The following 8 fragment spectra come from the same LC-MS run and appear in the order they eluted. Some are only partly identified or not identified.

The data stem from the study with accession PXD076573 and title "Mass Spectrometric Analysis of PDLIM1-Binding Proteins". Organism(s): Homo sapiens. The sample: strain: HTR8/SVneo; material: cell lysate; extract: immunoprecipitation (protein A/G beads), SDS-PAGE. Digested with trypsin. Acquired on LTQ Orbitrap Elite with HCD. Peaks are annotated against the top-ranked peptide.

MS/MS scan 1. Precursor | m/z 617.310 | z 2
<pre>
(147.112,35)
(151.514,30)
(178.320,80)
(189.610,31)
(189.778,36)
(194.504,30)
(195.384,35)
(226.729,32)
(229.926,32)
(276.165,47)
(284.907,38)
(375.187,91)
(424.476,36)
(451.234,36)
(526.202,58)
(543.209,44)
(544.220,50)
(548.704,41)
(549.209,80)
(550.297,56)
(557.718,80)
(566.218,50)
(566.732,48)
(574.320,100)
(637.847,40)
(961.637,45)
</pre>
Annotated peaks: no ion series assigned
Sequences that fit: unknown
Precursor neutral mass: 1232.605 Da

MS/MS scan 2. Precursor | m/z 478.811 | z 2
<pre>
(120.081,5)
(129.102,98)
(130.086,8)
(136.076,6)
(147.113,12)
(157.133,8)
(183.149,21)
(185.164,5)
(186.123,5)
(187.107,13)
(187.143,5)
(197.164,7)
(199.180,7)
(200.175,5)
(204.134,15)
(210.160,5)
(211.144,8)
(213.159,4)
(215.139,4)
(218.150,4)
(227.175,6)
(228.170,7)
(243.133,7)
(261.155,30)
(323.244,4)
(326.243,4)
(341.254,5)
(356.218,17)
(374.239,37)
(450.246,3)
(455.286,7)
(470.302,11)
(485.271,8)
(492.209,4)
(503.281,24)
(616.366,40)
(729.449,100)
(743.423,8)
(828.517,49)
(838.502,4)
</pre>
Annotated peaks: {"y1-H2O": 129.102, "y1-NH3": 130.086, "y1": 147.113, "int(VL-CO)": 185.164, "a2": 200.175, "b2-H2O": 210.160, "b2-NH3": 211.144, "int(VL)": 213.159, "int(LE-CO)": 215.139, "b2": 228.170, "int(LE)": 243.133, "b3-H2O": 323.244, "b3": 341.254, "y5": 616.366, "y6": 729.449, "y7": 828.517}
Sequences that fit:
1) KVLEQLVK | fairly high
Chemical formula: C44H81N11O12
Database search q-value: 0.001
Protein: TPR and ankyrin repeat-containing protein 1 (TRANK1, O15050)
Precursor neutral mass: 955.607 Da

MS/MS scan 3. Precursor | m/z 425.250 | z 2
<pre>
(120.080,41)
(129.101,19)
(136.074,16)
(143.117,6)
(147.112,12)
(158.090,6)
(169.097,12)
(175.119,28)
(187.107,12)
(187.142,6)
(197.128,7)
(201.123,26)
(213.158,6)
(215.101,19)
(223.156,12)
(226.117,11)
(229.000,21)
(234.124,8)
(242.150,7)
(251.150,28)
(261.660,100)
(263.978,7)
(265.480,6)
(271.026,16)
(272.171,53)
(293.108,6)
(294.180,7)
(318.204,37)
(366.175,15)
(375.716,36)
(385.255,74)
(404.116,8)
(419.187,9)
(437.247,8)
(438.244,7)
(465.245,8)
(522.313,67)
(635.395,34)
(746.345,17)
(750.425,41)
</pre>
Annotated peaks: {"y1-NH3": 158.090, "y1": 175.119, "a2": 187.107, "b2": 215.101, "int(LH-CO)": 223.156, "int(LH)": 251.150, "y4^2+": 261.660, "y2": 272.171, "y5^2+": 318.204, "int(DLH)": 366.175, "y6^2+": 375.716, "y3": 385.255, "a4": 437.247, "b4": 465.245, "y4": 522.313, "y5": 635.395, "y6": 750.425}
Sequences that fit:
1) VDLHLPR | high
Chemical formula: C38H64N12O10
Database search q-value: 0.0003
Precursor neutral mass: 848.485 Da

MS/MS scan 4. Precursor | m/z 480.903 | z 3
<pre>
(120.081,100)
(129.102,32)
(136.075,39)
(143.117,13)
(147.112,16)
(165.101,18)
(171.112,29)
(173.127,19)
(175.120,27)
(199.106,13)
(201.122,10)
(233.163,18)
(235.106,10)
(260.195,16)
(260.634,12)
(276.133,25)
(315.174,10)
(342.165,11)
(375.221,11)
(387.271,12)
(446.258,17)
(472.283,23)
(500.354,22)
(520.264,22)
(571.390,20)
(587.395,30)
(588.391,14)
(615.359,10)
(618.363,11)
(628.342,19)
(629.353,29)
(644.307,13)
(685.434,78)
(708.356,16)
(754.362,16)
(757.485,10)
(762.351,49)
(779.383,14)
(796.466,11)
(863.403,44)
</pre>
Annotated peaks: no ion series assigned
Sequences that fit: no peptide assigned
Precursor neutral mass: 1439.687 Da

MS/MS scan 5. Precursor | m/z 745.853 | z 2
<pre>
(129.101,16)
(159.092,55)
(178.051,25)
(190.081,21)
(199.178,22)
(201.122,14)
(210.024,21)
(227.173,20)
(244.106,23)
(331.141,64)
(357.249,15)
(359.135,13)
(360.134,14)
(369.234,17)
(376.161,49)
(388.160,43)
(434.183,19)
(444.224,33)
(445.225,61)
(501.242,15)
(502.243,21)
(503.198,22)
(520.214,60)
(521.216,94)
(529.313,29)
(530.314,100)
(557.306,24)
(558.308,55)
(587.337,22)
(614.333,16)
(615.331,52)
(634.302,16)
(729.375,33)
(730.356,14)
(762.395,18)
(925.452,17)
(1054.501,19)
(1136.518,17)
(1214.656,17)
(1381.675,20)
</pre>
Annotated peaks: {"a6": 587.337, "b6": 615.331, "b7": 730.356}
Sequences that fit:
1) KNAAVMDQESAGNR | low
Precursor neutral mass: 1489.691 Da

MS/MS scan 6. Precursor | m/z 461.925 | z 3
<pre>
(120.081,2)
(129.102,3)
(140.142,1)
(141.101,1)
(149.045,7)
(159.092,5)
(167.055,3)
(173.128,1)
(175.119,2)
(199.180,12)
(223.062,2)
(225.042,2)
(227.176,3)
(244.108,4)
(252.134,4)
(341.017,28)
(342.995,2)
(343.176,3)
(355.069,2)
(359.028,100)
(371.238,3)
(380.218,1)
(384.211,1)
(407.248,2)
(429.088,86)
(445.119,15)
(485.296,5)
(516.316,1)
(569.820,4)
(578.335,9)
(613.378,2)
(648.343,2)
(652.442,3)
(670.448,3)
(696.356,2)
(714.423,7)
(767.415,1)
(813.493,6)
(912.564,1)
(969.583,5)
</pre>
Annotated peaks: {"y1": 175.119, "b7^2+": 384.211, "y7^2+": 407.248, "y8^2+": 485.296, "y6": 714.423, "b7": 767.415, "y7": 813.493, "y8": 969.583}
Sequences that fit:
1) TESPRVPSIELR | low
Precursor neutral mass: 1382.753 Da

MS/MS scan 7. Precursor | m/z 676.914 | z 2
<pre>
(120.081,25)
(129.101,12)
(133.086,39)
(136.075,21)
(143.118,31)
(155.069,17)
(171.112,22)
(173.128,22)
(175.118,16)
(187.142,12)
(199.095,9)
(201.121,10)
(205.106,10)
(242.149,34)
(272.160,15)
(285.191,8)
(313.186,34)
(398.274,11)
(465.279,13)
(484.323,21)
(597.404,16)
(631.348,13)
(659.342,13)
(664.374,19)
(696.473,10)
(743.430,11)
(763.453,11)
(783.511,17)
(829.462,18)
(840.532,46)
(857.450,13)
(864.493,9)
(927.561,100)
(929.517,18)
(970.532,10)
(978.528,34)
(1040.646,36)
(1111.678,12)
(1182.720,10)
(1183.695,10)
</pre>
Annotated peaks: {"y1": 175.118, "b2": 242.149, "int(ITG)": 272.160, "a3": 285.191, "b3": 313.186, "y8": 927.561, "y9": 1040.646, "y10": 1111.678}
Sequences that fit:
1) IQAITGKRGRPR | low
Precursor neutral mass: 1351.813 Da

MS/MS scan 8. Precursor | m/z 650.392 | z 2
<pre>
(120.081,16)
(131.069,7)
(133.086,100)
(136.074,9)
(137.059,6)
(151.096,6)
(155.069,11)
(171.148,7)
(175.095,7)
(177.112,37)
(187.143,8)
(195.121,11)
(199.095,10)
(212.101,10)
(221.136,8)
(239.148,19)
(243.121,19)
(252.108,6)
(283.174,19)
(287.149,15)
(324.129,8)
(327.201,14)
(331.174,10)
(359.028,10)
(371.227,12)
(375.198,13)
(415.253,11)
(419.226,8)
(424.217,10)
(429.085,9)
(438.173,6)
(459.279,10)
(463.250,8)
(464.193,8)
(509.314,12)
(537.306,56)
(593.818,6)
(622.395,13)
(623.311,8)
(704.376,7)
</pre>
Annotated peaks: no ion series assigned
Sequences that fit: no reliable match
Precursor neutral mass: 1298.769 Da